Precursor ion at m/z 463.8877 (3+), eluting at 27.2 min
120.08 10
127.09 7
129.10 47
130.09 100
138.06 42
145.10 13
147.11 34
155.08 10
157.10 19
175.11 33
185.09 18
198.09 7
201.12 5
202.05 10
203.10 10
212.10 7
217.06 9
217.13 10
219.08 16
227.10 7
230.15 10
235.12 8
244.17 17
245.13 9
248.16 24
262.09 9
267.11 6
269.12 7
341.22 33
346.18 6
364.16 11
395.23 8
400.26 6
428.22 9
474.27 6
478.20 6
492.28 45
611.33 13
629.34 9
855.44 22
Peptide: TTAM[+15.9949]NPEHPFTK
Confidence: almost certain
Modifications: oxidation on M4
Formula: C60H92N16O20S
Calculated monoisotopic mass: 1388.6395 Da
Mass error: +1.3 ppm
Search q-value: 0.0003
From protein: Pyruvate-ferredoxin oxidoreductase (TDE_2198, Q73KL9)
Residues: 205-216
Species: Treponema denticola
Precursor neutral mass: 1388.641 Da
Peak identities: 147.11: y1 | 248.16: y2 | 395.23: y3 | 492.28: y4 | 629.34: y5 | 855.44: y7 | 428.22: y7^2 | 203.10: b2 | 129.10: y1-18 | 130.09: y1-17 | 230.15: y2-18 | 474.27: y4-18 | 611.33: y5-18 | 185.09: b2-18 | 175.11: a2 | 212.10: int NP | 217.13: int PF-28 | 219.08: int AM[+15.9949] | 227.10: int PE | 235.12: int HP | 245.13: int PF | 262.09: int M[+15.9949]N | 267.11: int EH | 346.18: int PFT | 364.16: int PEH | 478.20: int NPEH | 120.08: Imm-F

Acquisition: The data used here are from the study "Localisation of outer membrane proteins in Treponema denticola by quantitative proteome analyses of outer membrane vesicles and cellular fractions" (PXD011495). The specimen is from Treponema denticola ATCC 35405. Sample conditions: strain: ATCC 35405. Protease: trypsin. Note that the data were acquired on Q Exactive with HCD fragmentation.